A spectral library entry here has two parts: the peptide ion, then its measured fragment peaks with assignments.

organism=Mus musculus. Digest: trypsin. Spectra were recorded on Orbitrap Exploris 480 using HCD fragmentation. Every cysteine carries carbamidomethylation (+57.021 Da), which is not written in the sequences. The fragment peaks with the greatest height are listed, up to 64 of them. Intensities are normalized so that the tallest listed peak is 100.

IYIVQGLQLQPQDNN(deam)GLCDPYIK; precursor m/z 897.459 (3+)
[
115.087	5
129.102	5 y1-18
130.087	5 y1-17
136.076	10 immonium Y
147.113	18 y1
170.524	5
226.119	20 int. QP
242.150	21 int. LQ
249.160	29 a2
260.197	9 y2
277.155	56 b2
299.171	21 int. QGL
341.145	16 int. PQD
341.220	5 int. IVQ
370.209	10 int. QLQ
390.239	31 b3
398.239	5 int. IVQG
410.204	8
412.257	11 int. GLQL
427.231	8 int. QGLQ
455.188	7 int. PQDN
489.307	10 b4
504.280	6 int. YIVQ
511.328	5
520.313	69 y4
523.290	10
526.304	5
540.312	8
570.218	17 int. PQDNN(deam)
617.368	8 b5
635.340	12 y5
639.380	6
668.372	8
674.390	23 b6
688.407	5
724.900	5
740.322	5
752.464	6
758.844	6 y13-18^2
759.331	15 y13-17^2
767.845	100 y13^2
768.011	5
787.474	17 b7
795.370	21 y6
802.440	6
822.867	11 y14-18^2
823.378	5
908.462	5 y7
915.532	25 b8
965.477	27 y8
998.346	6
1015.381	37
1028.625	16 b9
1073.073	9
1080.508	13 y9
1081.496	6
1156.679	6 b10
1194.540	13 y10
1275.515	5
1309.580	22 y11
1388.567	6
1516.705	6
1517.671	9 y13-17
1534.684	72 y13
]
Confidence: almost certain, 98%